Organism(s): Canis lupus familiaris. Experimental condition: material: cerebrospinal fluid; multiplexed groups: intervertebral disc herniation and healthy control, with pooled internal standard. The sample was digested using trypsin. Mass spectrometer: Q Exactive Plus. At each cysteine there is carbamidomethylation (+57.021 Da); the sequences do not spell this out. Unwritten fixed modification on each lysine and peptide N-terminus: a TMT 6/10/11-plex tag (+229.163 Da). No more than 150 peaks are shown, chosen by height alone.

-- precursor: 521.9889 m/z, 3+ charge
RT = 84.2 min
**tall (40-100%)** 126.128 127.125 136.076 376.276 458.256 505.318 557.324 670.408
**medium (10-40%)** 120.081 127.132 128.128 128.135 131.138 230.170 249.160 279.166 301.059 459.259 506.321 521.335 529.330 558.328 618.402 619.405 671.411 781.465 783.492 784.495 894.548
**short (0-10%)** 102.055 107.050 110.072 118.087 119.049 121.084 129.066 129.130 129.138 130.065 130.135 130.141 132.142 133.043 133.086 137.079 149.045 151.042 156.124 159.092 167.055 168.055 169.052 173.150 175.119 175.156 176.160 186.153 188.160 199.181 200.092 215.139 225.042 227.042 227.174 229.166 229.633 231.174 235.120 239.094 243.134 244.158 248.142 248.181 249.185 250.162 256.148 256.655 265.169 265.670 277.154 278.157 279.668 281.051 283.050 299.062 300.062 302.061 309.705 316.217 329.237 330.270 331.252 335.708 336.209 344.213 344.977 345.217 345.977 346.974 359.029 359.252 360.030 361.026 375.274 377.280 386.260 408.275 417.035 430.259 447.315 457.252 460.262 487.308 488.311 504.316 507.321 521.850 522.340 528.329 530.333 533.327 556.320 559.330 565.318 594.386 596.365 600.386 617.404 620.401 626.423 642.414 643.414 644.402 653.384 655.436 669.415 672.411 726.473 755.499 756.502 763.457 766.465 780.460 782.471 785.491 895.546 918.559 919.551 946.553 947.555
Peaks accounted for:
102.055  Imm-E
126.128  tag reporter
127.125  tag reporter
127.132  tag reporter
128.128  tag reporter
128.135  tag reporter
129.130  tag reporter
129.138  tag reporter
130.135  tag reporter
130.141  tag reporter
131.138  tag reporter
132.142  tag reporter isotope
136.076  Imm-Y
137.079  Imm-Y isotope
199.181  internal IL-CO
215.139  internal LE-CO
227.174  internal IL
230.170  intact tag
231.174  intact tag isotope
243.134  internal LE
244.158  y2-H2O^2+
249.160  internal LY-CO
250.162  internal LY-CO isotope
277.154  internal LY
278.157  internal LY isotope
309.705  y3^2+
316.217  a1
344.213  b1
345.217  b1 isotope
359.252  y1-NH3
376.276  y1
377.280  y1 isotope
430.259  a2
458.256  b2
459.259  b2 isotope
460.262  b2 2nd isotope
487.308  y2-H2O
488.311  y2-H2O isotope
504.316  y6^2+
505.318  y2
506.321  y2 isotope
507.321  y2 2nd isotope
529.330  a3
530.333  a3 isotope
557.324  b3
558.328  b3 isotope
559.330  b3 2nd isotope
600.386  y3-H2O
618.402  y3
619.405  y3 isotope
642.414  a4
643.414  a4 isotope
653.384  b4-NH3
670.408  b4
671.411  b4 isotope
672.411  b4 2nd isotope
755.499  a5
756.502  a5 isotope
763.457  y4-H2O
766.465  b5-NH3
781.465  y4
782.471  y4 isotope
783.492  b5
784.495  b5 isotope
785.491  b5 2nd isotope
894.548  y5
895.546  y5 isotope
918.559  a6
946.553  b6
947.555  b6 isotope
Top hit: NNVILYLEK
Chance of being right: 0.99
Monoisotopic mass: 1562.9438 Da
Cleavages seen: 8 of 8
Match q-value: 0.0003
Precursor neutral mass: 1562.945 Da
Order not fixed by the main ion series: none